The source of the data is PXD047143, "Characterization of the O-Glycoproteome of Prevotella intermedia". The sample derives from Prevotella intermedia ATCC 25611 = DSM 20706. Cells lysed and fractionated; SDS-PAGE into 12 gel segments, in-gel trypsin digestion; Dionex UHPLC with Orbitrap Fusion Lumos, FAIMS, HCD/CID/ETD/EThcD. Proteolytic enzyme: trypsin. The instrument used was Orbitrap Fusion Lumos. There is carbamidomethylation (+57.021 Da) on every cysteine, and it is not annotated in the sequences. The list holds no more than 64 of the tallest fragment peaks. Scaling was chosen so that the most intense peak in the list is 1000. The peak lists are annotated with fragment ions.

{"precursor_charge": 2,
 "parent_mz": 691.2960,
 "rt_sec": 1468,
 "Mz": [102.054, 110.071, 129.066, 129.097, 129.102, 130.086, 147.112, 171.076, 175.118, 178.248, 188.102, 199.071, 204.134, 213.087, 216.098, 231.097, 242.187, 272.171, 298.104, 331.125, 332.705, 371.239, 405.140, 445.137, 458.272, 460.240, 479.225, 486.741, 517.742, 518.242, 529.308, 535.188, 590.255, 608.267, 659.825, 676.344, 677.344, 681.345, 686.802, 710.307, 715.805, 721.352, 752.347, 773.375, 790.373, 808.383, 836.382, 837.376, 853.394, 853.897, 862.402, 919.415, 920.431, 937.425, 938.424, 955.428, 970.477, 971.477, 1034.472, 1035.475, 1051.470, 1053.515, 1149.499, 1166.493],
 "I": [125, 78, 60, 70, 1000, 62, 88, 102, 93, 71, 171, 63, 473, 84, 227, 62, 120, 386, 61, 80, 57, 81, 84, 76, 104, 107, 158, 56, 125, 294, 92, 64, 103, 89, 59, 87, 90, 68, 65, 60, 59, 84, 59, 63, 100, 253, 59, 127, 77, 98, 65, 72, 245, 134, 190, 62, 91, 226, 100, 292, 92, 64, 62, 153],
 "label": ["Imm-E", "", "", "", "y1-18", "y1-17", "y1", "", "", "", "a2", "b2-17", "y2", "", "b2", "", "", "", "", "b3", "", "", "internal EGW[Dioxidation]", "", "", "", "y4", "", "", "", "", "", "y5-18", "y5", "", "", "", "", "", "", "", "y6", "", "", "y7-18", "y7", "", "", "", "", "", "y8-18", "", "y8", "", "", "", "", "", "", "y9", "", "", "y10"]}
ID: NTDNESLEGW[Dioxidation]GK
P(correct): 0.85
Mods: dioxidation on W10; Chemical formula: C56H84N16O25; Calculated mass: 1380.5794 Da; Precursor error: -1.4 ppm; Share of listed intensity explained: 44%; Observed mass: 1380.577 Da; Order not fixed by the main ion series: N1-T2, G9-W10